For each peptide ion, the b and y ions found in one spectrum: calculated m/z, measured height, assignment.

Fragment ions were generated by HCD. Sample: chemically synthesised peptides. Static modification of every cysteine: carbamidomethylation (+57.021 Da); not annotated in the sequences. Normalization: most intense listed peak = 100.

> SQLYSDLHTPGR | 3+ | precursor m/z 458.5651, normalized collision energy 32
#1 175.119 14 = y1
#2 216.098 100 = b2
#3 232.140 4 = y2
#4 284.154 29 = y5++
#5 329.193 78 = y3
#6 340.696 19 = y6++
#7 398.209 11 = y7++
#8 430.241 73 = y4
#9 441.725 47 = y8++
#10 492.245 2 = b4
#11 523.251 52 = b9++
#12 567.300 61 = y5
#13 579.799 25 = y10++
#14 680.384 27 = y6
#15 795.411 18 = y7
#16 882.443 50 = y8
#17 1045.506 10 = y9

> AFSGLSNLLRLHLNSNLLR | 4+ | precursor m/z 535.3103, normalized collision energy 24
#1 219.113 11 = b2
#2 306.145 2 = b3
#3 554.997 4 = y14+++
#4 592.692 3 = y15+++
#5 611.699 14 = y16+++
#6 640.709 100 = y17+++
#7 674.912 3 = y11++
#8 689.732 6 = y18+++
#9 716.405 2 = y6
#10 788.476 2 = y13++
#11 829.489 2 = y7
#12 831.992 4 = y14++

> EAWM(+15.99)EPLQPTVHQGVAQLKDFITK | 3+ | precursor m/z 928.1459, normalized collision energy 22
#1 147.113 1 = y1
#2 248.160 2 = y2
#3 387.166 6 = b3
#4 508.313 3 = y4
#5 534.202 9 = b4
#6 623.340 1 = y5
#7 663.244 15 = b5
#8 742.915 4 = y13++
#9 792.449 1 = y14++
#10 842.973 1 = y15++
#11 873.381 2 = b7
#12 891.499 67 = y16++
#13 955.528 5 = y17++
#14 992.578 1 = y8
#15 1001.440 8 = b8
#16 1012.070 4 = y18++
#17 1060.597 100 = y19++
#18 1063.615 2 = y9
#19 1125.118 28 = y20++
#20 1198.636 16 = y21++
#21 1219.704 2 = y11
#22 1291.675 1 = y22++
#23 1347.763 1 = y12
#24 1781.991 1 = y16

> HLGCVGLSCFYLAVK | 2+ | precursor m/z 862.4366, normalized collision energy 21
#1 147.113 17 = y1
#2 246.181 16 = y2
#3 251.150 100 = b2
#4 317.218 17 = y3
#5 430.302 7 = y4
#6 468.202 9 = b4
#7 567.271 39 = b5
#8 624.292 6 = b6
#9 647.789 9 = b11++
#10 704.331 23 = b12++
#11 737.376 25 = b7
#12 739.850 51 = b13++
#13 789.384 23 = b14++
#14 793.907 25 = y14++
#15 900.465 7 = y7
#16 987.497 25 = y8
#17 1157.602 41 = y10
#18 1256.671 16 = y11
#19 1416.701 7 = y12
#20 1473.723 72 = y13
#21 1478.692 6 = b13
#22 1577.760 7 = b14

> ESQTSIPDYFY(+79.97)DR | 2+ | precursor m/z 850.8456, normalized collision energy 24
#1 175.119 2 = y1
#2 345.140 2 = b3
#3 446.188 4 = b4
#4 533.220 3 = b5
#5 646.304 5 = b6
#6 680.244 3 = y4
#7 843.307 5 = y5
#8 958.334 1 = y6
#9 1055.387 100 = y7
#10 1168.471 9 = y8
#11 1255.503 8 = y9
#12 1356.551 5 = y10

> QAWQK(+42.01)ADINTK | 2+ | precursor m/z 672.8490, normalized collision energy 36
#1 147.113 45 = y1
#2 200.103 46 = b2
#3 248.160 66 = y2
#4 362.203 84 = y3
#5 386.182 55 = b3
#6 475.287 78 = y4
#7 480.261 3 = y8++
#8 514.241 3 = b4
#9 573.301 10 = y9++
#10 590.314 62 = y5
#11 661.352 100 = y6
#12 831.457 89 = y7
#13 959.516 31 = y8
#14 1145.595 33 = y9

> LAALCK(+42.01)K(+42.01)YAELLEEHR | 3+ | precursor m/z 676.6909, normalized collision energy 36
#1 175.119 40 = y1
#2 185.128 94 = b2
#3 256.166 47 = b3
#4 312.178 59 = y2
#5 342.177 2 = y5++
#6 369.250 3 = b4
#7 398.719 2 = y6++
#8 435.249 4 = b7++
#9 441.220 45 = y3
#10 570.263 72 = y4
#11 665.344 4 = y10++
#12 683.347 82 = y5
#13 699.386 8 = b6
#14 750.396 10 = y11++
#15 796.431 67 = y6
#16 830.412 18 = y12++
#17 869.491 19 = b7
#18 886.954 3 = y13++
#19 925.474 68 = y7
#20 996.511 100 = y8
#21 1032.555 7 = b8
#22 1159.574 98 = y9
#23 1329.680 51 = y10
#24 1499.785 8 = y11

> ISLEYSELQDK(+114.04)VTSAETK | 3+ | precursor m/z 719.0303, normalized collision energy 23
#1 147.113 6 = y1
#2 201.123 34 = b2
#3 248.160 8 = y2
#4 314.207 5 = b3
#5 443.250 11 = b4
#6 448.240 5 = y4
#7 489.267 7 = y8++
#8 535.272 6 = y5
#9 546.780 7 = y9++
#10 606.313 5 = b5
#11 610.810 8 = y10++
#12 636.320 20 = y6
#13 667.352 13 = y11++
#14 710.851 10 = b11++
#15 731.873 9 = y12++
#16 735.388 12 = y7
#17 775.389 33 = y13++
#18 822.388 8 = b7
#19 856.921 73 = y14++
#20 921.442 71 = y15++
#21 977.984 97 = y16++
#22 1021.500 100 = y17++
#23 1092.553 8 = y9
#24 1220.612 7 = y10
#25 1333.696 6 = y11